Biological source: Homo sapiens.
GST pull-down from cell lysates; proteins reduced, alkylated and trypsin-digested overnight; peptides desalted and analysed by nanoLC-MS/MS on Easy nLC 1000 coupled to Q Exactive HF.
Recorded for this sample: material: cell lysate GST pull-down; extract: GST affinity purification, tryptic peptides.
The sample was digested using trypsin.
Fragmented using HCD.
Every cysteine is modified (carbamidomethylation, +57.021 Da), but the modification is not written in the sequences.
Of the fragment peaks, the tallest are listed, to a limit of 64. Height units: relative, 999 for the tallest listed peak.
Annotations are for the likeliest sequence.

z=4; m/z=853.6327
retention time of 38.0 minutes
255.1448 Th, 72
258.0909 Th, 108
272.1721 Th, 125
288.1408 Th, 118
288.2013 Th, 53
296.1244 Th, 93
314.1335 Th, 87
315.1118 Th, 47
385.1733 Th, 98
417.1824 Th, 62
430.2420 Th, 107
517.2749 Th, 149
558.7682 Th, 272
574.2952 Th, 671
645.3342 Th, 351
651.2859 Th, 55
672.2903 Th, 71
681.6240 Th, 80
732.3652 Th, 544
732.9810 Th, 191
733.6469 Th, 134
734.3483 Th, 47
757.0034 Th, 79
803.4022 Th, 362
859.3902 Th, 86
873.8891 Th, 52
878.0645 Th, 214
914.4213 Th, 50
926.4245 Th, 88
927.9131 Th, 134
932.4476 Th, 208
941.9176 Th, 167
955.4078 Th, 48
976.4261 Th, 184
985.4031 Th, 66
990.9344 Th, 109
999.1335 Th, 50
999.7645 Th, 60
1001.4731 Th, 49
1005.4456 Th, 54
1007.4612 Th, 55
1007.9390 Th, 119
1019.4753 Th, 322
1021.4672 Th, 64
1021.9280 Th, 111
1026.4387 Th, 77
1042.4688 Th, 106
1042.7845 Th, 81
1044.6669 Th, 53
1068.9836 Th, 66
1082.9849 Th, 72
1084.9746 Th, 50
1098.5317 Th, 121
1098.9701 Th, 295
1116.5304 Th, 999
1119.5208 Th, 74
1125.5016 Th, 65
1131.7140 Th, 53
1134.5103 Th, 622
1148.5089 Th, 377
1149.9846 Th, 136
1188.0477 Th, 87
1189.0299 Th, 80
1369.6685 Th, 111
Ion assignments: -
Ranking: unidentified